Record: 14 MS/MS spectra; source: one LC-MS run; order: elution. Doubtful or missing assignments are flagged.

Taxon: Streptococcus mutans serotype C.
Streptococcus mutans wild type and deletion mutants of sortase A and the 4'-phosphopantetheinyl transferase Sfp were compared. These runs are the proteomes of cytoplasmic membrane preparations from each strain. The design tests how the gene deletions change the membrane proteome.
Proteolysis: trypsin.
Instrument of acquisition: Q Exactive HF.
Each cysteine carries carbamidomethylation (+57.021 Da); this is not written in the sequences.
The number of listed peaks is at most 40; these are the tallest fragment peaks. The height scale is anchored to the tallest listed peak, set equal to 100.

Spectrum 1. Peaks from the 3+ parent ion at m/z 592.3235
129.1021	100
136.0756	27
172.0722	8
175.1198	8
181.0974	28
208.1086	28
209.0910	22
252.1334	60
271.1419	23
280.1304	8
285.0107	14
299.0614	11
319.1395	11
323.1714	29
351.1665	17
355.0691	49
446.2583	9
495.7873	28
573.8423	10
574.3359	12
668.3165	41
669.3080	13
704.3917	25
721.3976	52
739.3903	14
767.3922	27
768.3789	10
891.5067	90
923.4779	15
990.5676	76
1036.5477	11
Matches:
* QPAAFNGVVGIKPTYGR (prob. 90%)
Monoisotopic mass: 1773.9526 Da | Cleavages seen: 6 of 16 | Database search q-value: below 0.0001
Assignments: y1 175.1198, y6 721.3976, y8 891.5067, y8 2+ 446.2583, y9 990.5676, y9 2+ 495.7873, y11 2+ 573.8423, y13 2+ 704.3917, b2-H2O 208.1086, b2-NH3 209.0910, b3-NH3 280.1304, b4-NH3 351.1665, b7-H2O 668.3165, b7-NH3 669.3080, b8-H2O 767.3922, b8-NH3 768.3789, b10-H2O 923.4779, b11-H2O 1036.5477, internal NG 172.0722, internal NGV 271.1419, internal FNG 319.1395, Imm-Y 136.0756

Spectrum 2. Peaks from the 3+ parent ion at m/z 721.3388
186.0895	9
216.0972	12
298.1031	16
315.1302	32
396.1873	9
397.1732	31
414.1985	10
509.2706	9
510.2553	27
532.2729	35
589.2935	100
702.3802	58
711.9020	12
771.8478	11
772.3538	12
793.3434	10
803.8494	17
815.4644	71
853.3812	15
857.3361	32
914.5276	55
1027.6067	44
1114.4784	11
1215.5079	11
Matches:
* AGINTVYDLTEKSESEM[Oxidation]MK (prob. 50%)
* AGINTVYDLTEKSESEMM[Oxidation]K (prob. 40%)
Assignments (top candidate): y7 857.3361, y9 1114.4784, y10 1215.5079, y13 2+ 803.8494, y14 2+ 853.3812, y13-CH4SO 2+ 771.8478, y13-CH4SO 2+ M+1 772.3538
Another precursor seems to contribute: QGEVLVIIGPSGSGK (2+, m/z 720.91): b3 315.1302, b4 414.1985, y6 532.2729, y7 589.2935, y8 702.3802, y9 815.4644, y10 914.5276, y11 1027.6067

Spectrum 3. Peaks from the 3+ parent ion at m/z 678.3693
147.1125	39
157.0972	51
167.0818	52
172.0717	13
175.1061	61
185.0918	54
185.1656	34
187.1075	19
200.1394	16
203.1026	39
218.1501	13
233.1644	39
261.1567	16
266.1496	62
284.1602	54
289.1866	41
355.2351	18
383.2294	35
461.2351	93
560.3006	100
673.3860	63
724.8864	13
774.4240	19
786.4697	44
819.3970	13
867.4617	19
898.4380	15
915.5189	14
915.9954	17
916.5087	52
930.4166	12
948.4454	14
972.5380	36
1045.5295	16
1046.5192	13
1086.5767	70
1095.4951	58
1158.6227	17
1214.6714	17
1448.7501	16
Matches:
* TTPSVVSFKNGEIIVGDAAK (prob. 99%)
Monoisotopic mass: 2032.0841 Da | Cleavages seen: 15 of 19 | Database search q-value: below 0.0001
Assignments: y1 147.1125, y2 218.1501, y3 289.1866, y5 461.2351, y6 560.3006, y7 673.3860, y8 786.4697, y9 915.5189, y10 972.5380, y11 1086.5767, y12 1214.6714, y14 2+ 724.8864, y15 2+ 774.4240, y17 2+ 867.4617, y18 2+ 915.9954, b2 203.1026, y2-H2O 200.1394, b2-H2O 185.0918, a2 175.1061, internal VG 157.0972, internal NG 172.0717, internal SV 187.1075, internal PSV-H2O 266.1496, internal PSV 284.1602, internal PSVV 383.2294

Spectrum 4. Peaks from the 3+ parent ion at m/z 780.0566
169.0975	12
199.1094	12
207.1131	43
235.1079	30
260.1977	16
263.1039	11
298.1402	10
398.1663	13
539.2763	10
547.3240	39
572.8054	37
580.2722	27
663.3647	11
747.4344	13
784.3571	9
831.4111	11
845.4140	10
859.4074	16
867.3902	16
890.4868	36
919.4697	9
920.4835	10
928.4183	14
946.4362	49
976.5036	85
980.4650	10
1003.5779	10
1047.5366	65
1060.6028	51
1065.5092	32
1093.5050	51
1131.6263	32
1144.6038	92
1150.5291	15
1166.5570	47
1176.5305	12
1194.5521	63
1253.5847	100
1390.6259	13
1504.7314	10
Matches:
* YADARPNASFTPAGGDSIWTIK (prob. 90%)
Monoisotopic mass: 2337.1390 Da | Cleavages seen: 10 of 21 | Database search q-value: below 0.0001
Assignments: y2 260.1977, y4 547.3240, y6 747.4344, y9 976.5036, y10 1047.5366, y11 1144.6038, y11 2+ 572.8054, b2 235.1079, b8 859.4074, b9 946.4362, b10 1093.5050, b11 1194.5521, b9-H2O 928.4183, b11-H2O 1176.5305, b19-H2O 2+ 980.4650, a2 207.1131, a8 831.4111, a10 1065.5092, a11 1166.5570, internal PA 169.0975, internal TP 199.1094, internal PAGGD 398.1663

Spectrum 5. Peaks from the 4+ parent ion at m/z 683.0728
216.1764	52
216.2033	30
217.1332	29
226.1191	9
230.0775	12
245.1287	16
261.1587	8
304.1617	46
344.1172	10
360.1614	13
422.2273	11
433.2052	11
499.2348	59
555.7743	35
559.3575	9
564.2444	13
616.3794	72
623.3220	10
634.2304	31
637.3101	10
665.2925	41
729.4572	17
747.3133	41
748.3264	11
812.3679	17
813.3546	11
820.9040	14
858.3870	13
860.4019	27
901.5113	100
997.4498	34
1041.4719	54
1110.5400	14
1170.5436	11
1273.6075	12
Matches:
* M[Oxidation]YAHDILNDPFLNKGTAFTMEER (prob. 90%)
Monoisotopic mass: 2728.2625 Da | Cleavages seen: 10 of 22 | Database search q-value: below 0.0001
Assignments: y2 304.1617, y3 433.2052, y4 564.2444, y5 665.2925, y6 812.3679, y9 1041.4719, y14 2+ 820.9040, b5 634.2304, b6 747.3133, b7 860.4019
Another precursor seems to contribute: RAGHFNAQDIYVDGNGIGDIGTAVLR (4+, m/z 683.10): b4 422.2273, y5 559.3575, y6 616.3794, y9 901.5113, b10 1110.5400, b11 1273.6075

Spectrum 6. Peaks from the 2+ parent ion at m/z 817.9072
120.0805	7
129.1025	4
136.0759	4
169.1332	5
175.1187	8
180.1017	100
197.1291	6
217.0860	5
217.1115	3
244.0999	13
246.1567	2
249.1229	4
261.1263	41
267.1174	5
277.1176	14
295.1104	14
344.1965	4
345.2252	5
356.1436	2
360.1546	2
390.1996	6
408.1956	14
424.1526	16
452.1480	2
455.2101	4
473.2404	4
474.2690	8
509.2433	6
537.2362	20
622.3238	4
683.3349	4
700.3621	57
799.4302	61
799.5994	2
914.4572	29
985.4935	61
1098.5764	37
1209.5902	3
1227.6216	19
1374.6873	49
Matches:
* IM[Oxidation]FEIADVPEEVAR (prob. 99%)
Monoisotopic mass: 1633.8022 Da | Cleavages seen: 11 of 13 | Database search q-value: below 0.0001
Assignments: y1 175.1187, y2 246.1567, y3 345.2252, y4 474.2690, y6 700.3621, y7 799.4302, y8 914.4572, y9 985.4935, y10 1098.5764, y11 1227.6216, y12 1374.6873, b2 261.1263, b3 408.1956, b4 537.2362, y6-NH3 683.3349, b2-CH4SO 197.1291, b3-CH4SO 344.1965, b4-CH4SO 473.2404, a4 509.2433, internal FE-CO 249.1229, internal M[Oxidation]F-CO 267.1174, internal FE 277.1176, internal M[Oxidation]F 295.1104, internal PEE 356.1436, internal FEI 390.1996, internal M[Oxidation]FE 424.1526, internal VPEE 455.2101, Imm-F 120.0805

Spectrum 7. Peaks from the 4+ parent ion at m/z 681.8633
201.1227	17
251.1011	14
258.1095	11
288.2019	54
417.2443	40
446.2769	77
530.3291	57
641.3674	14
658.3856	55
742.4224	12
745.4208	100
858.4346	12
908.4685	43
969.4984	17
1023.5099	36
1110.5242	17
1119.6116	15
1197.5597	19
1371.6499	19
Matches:
* KAFVPEWKESVLLSSDYSQIELR (prob. 99%)
Monoisotopic mass: 2723.4170 Da | Cleavages seen: 11 of 22 | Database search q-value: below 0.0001
Assignments: y2 288.2019, y3 417.2443, y4 530.3291, y5 658.3856, y6 745.4208, y7 908.4685, y8 1023.5099, y9 1110.5242, y10 1197.5597, b4 446.2769, b7 858.4346, y5-NH3 641.3674, internal LS 201.1227, internal YS 251.1011

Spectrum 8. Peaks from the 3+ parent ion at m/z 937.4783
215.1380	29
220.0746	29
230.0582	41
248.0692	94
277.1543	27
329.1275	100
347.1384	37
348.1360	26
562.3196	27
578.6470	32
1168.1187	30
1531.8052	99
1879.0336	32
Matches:
* CSVETANAVAYLTGKDEINLVGSTVAK (prob. 60%)
Assignments: y6 562.3196, y15 1531.8052, y18 1879.0336, y23 2+ 1168.1187, b2 248.0692, b3 347.1384, b2-H2O 230.0582, b3-H2O 329.1275, a2 220.0746, internal LT 215.1380, internal YL 277.1543

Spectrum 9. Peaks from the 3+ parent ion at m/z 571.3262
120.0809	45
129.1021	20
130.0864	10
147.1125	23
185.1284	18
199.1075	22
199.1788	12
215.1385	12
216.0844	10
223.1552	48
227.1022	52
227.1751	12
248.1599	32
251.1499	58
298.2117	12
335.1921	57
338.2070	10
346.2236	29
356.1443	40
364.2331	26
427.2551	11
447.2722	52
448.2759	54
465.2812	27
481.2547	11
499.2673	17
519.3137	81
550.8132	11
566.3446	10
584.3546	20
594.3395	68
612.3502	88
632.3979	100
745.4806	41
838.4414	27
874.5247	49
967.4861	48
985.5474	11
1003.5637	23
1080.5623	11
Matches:
* HIITFPEEILALSTK (prob. 99%)
Monoisotopic mass: 1710.9556 Da | Cleavages seen: 13 of 14 | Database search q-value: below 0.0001
Assignments: y1 147.1125, y2 248.1599, y3 335.1921, y4 448.2759, y5 519.3137, y6 632.3979, y7 745.4806, y8 874.5247, y9 1003.5637, y10 2+ 550.8132, b2 251.1499, b3 364.2331, b4 465.2812, b5 612.3502, b7 838.4414, b8 967.4861, b9 1080.5623, y1-H2O 129.1021, y1-NH3 130.0864, y9-H2O 985.5474, b3-H2O 346.2236, b4-H2O 447.2722, b5-H2O 594.3395, a2 223.1552, a5 584.3546, internal LA 185.1284, internal PE-CO 199.1075, internal II-CO 199.1788, internal IT 215.1385, internal PE 227.1022, internal II 227.1751, internal ILA 298.2117, internal PEE 356.1443, internal EILA 427.2551, Imm-F 120.0809

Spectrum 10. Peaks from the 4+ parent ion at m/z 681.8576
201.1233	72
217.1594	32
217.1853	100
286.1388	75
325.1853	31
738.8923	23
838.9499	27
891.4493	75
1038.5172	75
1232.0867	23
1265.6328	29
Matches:
* GDLVTVAETYISPINLFSGTENGKAK (prob. 60%)
Assignments: y9 891.4493, y10 1038.5172, y12 1265.6328, b3 286.1388, y2-NH3 201.1233, internal PIN 325.1853

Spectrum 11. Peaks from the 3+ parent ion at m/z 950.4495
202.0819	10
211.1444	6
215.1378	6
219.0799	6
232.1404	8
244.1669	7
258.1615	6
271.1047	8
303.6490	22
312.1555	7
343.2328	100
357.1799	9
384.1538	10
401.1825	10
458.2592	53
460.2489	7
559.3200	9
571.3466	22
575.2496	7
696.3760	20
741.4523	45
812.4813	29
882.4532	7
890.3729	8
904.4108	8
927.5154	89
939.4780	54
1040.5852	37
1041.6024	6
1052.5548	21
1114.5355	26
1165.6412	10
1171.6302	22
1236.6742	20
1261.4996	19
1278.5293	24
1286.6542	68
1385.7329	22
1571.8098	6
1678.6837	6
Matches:
* NSSAGTGFNAANGEWVDMIDAGIIDPVK (prob. 90%)
Monoisotopic mass: 2848.3338 Da | Cleavages seen: 13 of 27 | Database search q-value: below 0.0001
Assignments: y3 343.2328, y4 458.2592, y5 571.3466, y7 741.4523, y8 812.4813, y9 927.5154, y10 1040.5852, y11 1171.6302, y12 1286.6542, y13 1385.7329, y14 1571.8098, b2 202.0819, b7 575.2496, b14 1278.5293, b17 1678.6837, b3-H2O 271.1047, b10-NH3 890.3729, b14-NH3 1261.4996, internal DPV 312.1555, internal WVD 401.1825

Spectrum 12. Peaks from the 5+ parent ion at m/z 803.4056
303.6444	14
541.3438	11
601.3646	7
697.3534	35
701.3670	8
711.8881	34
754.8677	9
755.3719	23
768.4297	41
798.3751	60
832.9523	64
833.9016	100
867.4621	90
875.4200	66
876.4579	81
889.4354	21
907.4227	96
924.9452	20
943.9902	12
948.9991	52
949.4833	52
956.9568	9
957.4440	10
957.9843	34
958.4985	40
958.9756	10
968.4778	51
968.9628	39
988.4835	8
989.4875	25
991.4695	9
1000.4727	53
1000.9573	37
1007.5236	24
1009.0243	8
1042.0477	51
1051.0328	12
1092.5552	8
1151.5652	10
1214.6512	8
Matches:
* RTVALSGLDTLSHALESYVSVM[Oxidation]ASDFTRPWSMEAIR (prob. 90%)
Monoisotopic mass: 4011.9823 Da | Cleavages seen: 15 of 35 | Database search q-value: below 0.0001
Assignments: y8 989.4875, y11 2+ 697.3534, y12 2+ 754.8677, y13 2+ 798.3751, y14 2+ 833.9016, y15 2+ 907.4227, y16 2+ 956.9568, y17 2+ 1000.4727, b5 541.3438, b12 1214.6512, b14 2+ 711.8881, b15 2+ 768.4297, b16 2+ 832.9523, b17 2+ 876.4579, b18 2+ 957.9843, b19 2+ 1007.5236, b20 2+ 1051.0328, y7-NH3 875.4200, y17-H2O 2+ 991.4695, b17-H2O 2+ 867.4621, b18-H2O 2+ 948.9991, b18-NH3 2+ 949.4833, b20-H2O 2+ 1042.0477

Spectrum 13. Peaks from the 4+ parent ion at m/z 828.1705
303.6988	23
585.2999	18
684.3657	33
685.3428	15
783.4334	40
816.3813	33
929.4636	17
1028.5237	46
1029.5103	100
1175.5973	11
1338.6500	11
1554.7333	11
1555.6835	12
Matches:
* RAEDIVVMDLQGLTTLTDYFVIMHATNSR (prob. 90%)
Monoisotopic mass: 3308.6533 Da | Cleavages seen: 11 of 28 | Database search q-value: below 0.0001
Assignments: y6 685.3428, y7 816.3813, y8 929.4636, y9 1028.5237, y10 1175.5973, y11 1338.6500, y13 1554.7333, b5 585.2999, b6 684.3657, b7 783.4334, b9 1029.5103

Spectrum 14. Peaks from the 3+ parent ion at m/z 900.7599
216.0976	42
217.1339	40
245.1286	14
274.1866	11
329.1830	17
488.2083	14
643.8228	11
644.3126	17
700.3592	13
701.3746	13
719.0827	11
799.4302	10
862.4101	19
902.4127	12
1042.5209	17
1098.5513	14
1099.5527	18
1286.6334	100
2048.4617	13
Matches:
* TTCFLSDIDDFVPFNEVYATAFK (prob. 60%)
Assignments: y6 700.3592, y7 799.4302, y9 1042.5209, y11 1286.6334, y11 2+ 643.8228, internal PFNE 488.2083